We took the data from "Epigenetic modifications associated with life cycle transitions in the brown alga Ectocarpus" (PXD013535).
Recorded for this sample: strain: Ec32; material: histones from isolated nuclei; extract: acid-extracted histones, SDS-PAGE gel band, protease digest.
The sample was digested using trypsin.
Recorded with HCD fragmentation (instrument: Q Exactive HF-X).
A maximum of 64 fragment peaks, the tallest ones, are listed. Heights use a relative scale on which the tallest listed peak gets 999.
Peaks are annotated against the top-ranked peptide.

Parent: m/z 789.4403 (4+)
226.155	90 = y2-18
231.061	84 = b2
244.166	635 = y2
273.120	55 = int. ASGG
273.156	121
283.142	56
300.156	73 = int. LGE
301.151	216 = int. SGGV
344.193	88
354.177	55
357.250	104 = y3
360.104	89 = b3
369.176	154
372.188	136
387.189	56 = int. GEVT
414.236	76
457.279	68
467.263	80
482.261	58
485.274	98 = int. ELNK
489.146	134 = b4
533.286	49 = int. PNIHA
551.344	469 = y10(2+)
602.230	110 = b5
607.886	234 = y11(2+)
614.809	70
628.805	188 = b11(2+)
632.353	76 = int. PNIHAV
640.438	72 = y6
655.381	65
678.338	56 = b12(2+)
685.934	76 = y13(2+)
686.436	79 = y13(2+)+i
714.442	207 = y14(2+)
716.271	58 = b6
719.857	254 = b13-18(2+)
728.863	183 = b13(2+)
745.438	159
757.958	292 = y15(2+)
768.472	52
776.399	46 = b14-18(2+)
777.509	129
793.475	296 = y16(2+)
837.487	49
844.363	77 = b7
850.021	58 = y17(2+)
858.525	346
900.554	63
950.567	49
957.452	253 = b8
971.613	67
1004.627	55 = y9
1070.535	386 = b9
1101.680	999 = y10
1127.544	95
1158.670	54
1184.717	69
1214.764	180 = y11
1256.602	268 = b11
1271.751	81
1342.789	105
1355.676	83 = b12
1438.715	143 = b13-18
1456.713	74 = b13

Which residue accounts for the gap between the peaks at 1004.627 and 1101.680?
For a gap of 97.053, the match is proline (P), with residue mass 97.053.

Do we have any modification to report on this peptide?
Yes, the peptide has deamidation on N1.

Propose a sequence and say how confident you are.
  N[+0.9840]DEELNKLLGEVTIASGGVLPNIHAVLLPK [almost certain, 98%]

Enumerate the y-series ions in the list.
y2, y3, y6, y9, y10, y11, y13, y14, y15, y16 and y17.

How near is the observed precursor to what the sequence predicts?
Error in ppm: +1.1 (calculated m/z 789.4394).